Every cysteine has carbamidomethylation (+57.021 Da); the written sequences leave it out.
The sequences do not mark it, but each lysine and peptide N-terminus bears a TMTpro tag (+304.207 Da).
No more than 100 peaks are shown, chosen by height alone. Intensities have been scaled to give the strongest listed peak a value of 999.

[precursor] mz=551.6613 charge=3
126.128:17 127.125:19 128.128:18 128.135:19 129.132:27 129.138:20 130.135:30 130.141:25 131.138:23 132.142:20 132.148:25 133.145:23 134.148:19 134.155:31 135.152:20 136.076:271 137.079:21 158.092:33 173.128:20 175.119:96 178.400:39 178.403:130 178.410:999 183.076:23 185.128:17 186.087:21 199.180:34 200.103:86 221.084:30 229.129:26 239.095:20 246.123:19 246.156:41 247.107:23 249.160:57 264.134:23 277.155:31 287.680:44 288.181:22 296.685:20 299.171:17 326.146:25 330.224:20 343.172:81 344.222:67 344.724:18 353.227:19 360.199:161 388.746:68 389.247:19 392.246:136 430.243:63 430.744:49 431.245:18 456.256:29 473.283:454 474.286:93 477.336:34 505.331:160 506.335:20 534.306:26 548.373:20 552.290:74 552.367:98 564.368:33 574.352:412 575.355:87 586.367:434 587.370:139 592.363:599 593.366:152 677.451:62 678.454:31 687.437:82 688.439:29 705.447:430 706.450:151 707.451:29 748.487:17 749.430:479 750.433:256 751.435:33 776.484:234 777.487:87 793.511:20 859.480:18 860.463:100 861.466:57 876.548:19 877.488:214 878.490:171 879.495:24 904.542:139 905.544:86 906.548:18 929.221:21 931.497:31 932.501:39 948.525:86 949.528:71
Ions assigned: {"126.13": "reporter ion", "127.13": "reporter ion", "128.13": "reporter ion", "128.14": "reporter ion", "129.13": "reporter ion", "129.14": "reporter ion", "130.14": "reporter ion", "130.14": "reporter ion", "131.14": "reporter ion", "132.14": "reporter ion", "132.15": "reporter ion", "133.15": "reporter ion", "134.15": "reporter ion", "134.16": "reporter ion", "135.15": "reporter ion", "136.08": "immonium Y", "137.08": "immonium Y+i", "158.09": "y1-NH3", "175.12": "y1", "185.13": "int. LA", "186.09": "int. NA", "200.10": "int. AQ", "229.13": "y2-NH3", "246.16": "y2", "249.16": "int. YL-CO", "277.16": "int. YL", "299.17": "int. INA", "343.17": "y3-NH3", "360.20": "y3", "392.25": "b1", "456.26": "y4-NH3", "473.28": "y4", "474.29": "y4+i", "477.34": "a2", "505.33": "b2", "506.34": "b2+i", "564.37": "a3", "574.35": "b3-H2O", "575.36": "b3-H2O+i", "586.37": "y5", "587.37": "y5+i", "592.36": "b3", "593.37": "b3+i", "677.45": "a4", "678.45": "a4+i", "687.44": "b4-H2O", "688.44": "b4-H2O+i", "705.45": "b4", "706.45": "b4+i", "707.45": "b4+2i", "748.49": "a5", "749.43": "y6", "750.43": "y6+i", "751.44": "y6+2i", "776.48": "b5", "777.49": "b5+i", "860.46": "y7-NH3", "861.47": "y7-NH3+i", "876.55": "a6", "877.49": "y7", "878.49": "y7+i", "879.50": "y7+2i", "904.54": "b6", "905.54": "b6+i", "906.55": "b6+2i", "931.50": "y8-NH3", "948.53": "y8", "949.53": "y8+i"}
Assignment: SISLAQYLINAR, 0.99
Theoretical neutral mass: 1651.9582 Da
Precursor mass error: +2.3 ppm
Bonds covered: 11 of 11
Precursor neutral mass: 1651.962 Da
Specificity: one end was not made by the enzyme

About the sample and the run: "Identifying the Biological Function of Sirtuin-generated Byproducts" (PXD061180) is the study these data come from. In terms of species, the sample is from Homo sapiens. Sample details: strain: HCT116; material: cell lysate; extract: soluble fraction after 48-58 °C heat gradient; multiplexed treatments: water control, O-acetyl-ADP-ribose, ADP-ribose, nicotinamide, NAD, AMP (1 mM each). Proteolysis: trypsin. The fragmentation method was HCD, and the measurements were made on Orbitrap Fusion Lumos.